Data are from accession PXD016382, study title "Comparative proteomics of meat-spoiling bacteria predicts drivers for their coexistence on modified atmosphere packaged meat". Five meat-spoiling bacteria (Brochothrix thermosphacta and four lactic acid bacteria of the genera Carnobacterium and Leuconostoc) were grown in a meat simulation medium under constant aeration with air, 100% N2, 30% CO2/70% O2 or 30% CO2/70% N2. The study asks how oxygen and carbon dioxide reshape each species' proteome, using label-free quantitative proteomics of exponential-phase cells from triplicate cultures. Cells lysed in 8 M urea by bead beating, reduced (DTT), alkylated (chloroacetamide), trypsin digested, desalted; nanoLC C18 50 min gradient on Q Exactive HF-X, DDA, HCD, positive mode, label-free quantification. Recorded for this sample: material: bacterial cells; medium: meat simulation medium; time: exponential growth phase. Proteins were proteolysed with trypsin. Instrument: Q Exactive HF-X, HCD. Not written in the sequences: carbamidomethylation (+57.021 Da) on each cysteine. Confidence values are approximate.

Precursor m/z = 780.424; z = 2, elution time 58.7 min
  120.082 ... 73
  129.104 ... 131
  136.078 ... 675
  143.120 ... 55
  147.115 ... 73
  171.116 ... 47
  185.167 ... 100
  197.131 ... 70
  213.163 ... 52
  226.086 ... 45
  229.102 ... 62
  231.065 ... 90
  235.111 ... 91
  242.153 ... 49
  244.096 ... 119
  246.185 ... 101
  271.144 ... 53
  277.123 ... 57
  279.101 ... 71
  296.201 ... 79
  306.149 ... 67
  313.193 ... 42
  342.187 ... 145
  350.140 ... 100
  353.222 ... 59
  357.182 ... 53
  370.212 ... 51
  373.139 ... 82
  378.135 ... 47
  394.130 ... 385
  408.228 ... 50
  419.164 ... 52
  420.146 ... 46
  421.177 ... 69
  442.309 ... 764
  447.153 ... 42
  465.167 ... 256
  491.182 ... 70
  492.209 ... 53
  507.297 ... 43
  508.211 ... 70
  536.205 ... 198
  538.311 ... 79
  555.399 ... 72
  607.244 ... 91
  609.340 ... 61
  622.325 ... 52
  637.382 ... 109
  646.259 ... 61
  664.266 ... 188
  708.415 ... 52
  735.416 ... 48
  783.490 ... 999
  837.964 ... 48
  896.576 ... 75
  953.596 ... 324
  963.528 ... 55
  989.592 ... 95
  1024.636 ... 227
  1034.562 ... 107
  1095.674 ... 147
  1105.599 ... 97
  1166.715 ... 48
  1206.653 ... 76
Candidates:
* DDYAAAGIPMLPVVK | almost certain
Modifications: none | Share of listed intensity explained: 78% | Backbone bonds with an ion: 11 of 14 | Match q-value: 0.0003 | Source protein: Protoheme IX farnesyltransferase (ctaB, A0A1D2K4I8) | Species: Brochothrix thermosphacta | Precursor neutral mass: 1558.833 Da | Residues whose order the peaks leave open: P9-M10, P12-V13
Explained peaks:
- y(1)-H2O, 129.104
- imm Y, 136.078
- int(GI-CO), 143.120
- y(1), 147.115
- int(GI), 171.116
- int(PV), 197.131
- int(PM), 229.102
- b(2), 231.065
- int(YA), 235.111
- int(AGI), 242.153
- y(2), 246.185
- int(AAAG), 271.144
- int(DY), 279.101
- int(PVV), 296.201
- int(YAA), 306.149
- int(AAGI), 313.193
- int(IPM), 342.187
- int(DYA), 350.140
- b(3), 394.130
- int(DYAA), 421.177
- y(4), 442.309
- b(4)-H2O, 447.153
- b(4), 465.167
- a(5), 508.211
- b(5), 536.205
- int(PMLPV), 538.311
- y(5), 555.399
- b(6), 607.244
- int(PMLPVV), 637.382
- b(7)-H2O, 646.259
- b(7), 664.266
- y(7), 783.490
- y(8), 896.576
- y(9), 953.596
- y(10), 1024.636
- y(11), 1095.674
- y(12), 1166.715